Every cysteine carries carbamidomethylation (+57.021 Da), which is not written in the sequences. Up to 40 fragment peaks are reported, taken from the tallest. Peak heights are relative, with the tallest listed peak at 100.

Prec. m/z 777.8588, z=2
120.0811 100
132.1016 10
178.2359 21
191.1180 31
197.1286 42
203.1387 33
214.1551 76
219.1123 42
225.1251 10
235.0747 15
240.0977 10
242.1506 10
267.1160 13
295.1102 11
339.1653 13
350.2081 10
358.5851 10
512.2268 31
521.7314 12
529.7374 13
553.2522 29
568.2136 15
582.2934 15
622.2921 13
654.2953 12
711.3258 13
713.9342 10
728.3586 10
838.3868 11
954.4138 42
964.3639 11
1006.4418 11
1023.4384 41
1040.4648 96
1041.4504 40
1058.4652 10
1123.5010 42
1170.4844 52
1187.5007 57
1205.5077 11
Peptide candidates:
1) QINKDEQDSM(+15.99)FAL	0.99
Mods: oxidation on M10
Theoretical neutral mass: 1553.7032 Da
Mass error: -0.1 ppm
Bond coverage: 6 of 12
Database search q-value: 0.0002
Residues the ladder does not order: Q1-I2, N3-E6, Q7-S9
Peaks accounted for:
* 120.0811 = F immonium
* 132.1016 = y1+
* 191.1180 = int FA-CO
* 203.1387 = y2+
* 214.1551 = a2+
* 219.1123 = int FA
* 225.1251 = b2-NH3+
* 235.0747 = int SM(+15.99)
* 242.1506 = b2+
* 267.1160 = int M(+15.99)F-CO
* 295.1102 = int M(+15.99)F
* 339.1653 = b3-NH3+
* 350.2081 = y3+
* 529.7374 = b9++
* 582.2934 = b5-NH3+
* 711.3258 = b6-NH3+
* 728.3586 = b6+
* 954.4138 = b8-NH3+
* 1040.4648 = b9-H2O+
* 1041.4504 = b9-NH3+
* 1058.4652 = b9+
* 1187.5007 = b10-H2O+
* 1205.5077 = b10+

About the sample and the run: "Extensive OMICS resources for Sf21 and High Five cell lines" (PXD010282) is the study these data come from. Species in the dataset: Spodoptera frugiperda and Trichoplusia ni. Sample conditions: strain: High Five; material: cells; extract: tryptic peptides, high pH reversed-phase prefractionated; method: MaxQuant Andromeda peak list, HCD FTMS. enzyme=trypsin. Fragments with a clear isotope pattern were recalculated as singly charged ions.